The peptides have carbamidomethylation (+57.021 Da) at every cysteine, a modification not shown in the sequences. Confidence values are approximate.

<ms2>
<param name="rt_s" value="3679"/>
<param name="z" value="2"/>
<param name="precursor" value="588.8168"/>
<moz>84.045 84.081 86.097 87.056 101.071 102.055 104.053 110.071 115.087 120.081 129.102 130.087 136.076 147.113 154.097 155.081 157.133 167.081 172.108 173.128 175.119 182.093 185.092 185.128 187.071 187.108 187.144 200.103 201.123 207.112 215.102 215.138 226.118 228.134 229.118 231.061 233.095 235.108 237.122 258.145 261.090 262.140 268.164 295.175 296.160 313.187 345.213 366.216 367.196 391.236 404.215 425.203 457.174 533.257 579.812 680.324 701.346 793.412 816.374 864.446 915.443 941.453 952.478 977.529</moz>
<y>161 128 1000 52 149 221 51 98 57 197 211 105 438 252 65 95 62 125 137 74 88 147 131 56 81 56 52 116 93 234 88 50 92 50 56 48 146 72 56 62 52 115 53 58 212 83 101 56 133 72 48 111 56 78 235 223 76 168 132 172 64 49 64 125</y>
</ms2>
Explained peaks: y1 at 147.113 | y3 at 404.215 | y4 at 533.257 | y5 at 680.324 | y6 at 793.412 | y7 at 864.446 | y8 at 977.529 | b2 at 200.103 | b3 at 313.187 | y1-H2O at 129.102 | y1-NH3 at 130.087 | y2-H2O at 258.145 | b2-H2O at 182.093 | b3-H2O at 295.175 | b3-NH3 at 296.160 | b4-H2O at 366.216 | b4-NH3 at 367.196 | a1 at 101.071 | a2 at 172.108 | p-H2O^2 at 579.812 | int(AL-CO) at 157.133 | int(AL) at 185.128 | imm(E-H2O) at 84.045 | imm(K-NH3) at 84.081 | imm(L/I) at 86.097 | imm(E) at 102.055 | imm(F) at 120.081
Match: QALALFEQEK
Certainty: very strong
Modifications: none
Chemical formula: C53H85N13O17
Mass error: +0.3 ppm
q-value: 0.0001
Neutral mass: 1175.619 Da
Order not fixed by the main ion series: Q1-A2, Q8-E9

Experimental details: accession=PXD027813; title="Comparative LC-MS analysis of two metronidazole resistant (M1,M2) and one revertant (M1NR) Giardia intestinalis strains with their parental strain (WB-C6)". Sample origin: Giardia lamblia ATCC 50803. Sample conditions: material: trophozoite cells; medium: TYI-S-33; strain: WB-C6; genotype: parental, metronidazole sensitive. Cleavage enzyme: trypsin. Fragmentation by HCD; spectra measured on Q Exactive Plus.